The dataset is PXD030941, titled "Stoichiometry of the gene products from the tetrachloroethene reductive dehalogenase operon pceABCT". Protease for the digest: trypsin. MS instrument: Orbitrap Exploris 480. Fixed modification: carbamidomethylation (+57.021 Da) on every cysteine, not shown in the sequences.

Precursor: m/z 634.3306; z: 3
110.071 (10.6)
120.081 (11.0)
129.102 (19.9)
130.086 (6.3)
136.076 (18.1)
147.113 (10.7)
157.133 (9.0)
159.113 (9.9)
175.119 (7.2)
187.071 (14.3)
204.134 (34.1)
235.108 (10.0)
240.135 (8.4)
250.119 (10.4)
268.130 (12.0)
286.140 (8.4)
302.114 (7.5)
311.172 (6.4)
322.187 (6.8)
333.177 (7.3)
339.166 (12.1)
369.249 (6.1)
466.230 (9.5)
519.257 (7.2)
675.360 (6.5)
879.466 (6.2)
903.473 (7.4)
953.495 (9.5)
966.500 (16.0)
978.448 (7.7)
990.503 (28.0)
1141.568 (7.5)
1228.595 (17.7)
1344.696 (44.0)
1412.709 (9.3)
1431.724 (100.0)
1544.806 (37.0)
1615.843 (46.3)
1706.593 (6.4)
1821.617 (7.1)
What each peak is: imm F (120.081) | y1-18 (129.102) | y1-17 (130.086) | y1 (147.113) | b2 (187.071) | y2 (204.134) | b3-18 (268.130) | b3 (286.140) | b4-18 (339.166) | y4 (466.230) | y10 (978.448) | y13 (1344.696) | y14 (1431.724) | y15 (1544.806) | y16 (1615.843)
ID: EGVAISPLRPAGTADFDGK
Posterior probability: 0.99
Mods: none
Molecular formula: C83H133N23O28
Monoisotopic mass: 1899.9690 Da
Mass error: +0.5 ppm
Backbone bonds with an ion: 9 of 18
Precursor neutral mass: 1899.970 Da
Peptide ends: one end was not made by the enzyme
Stretches of unproven order: E1-G2, P7-R9, P10-D15, F16-D17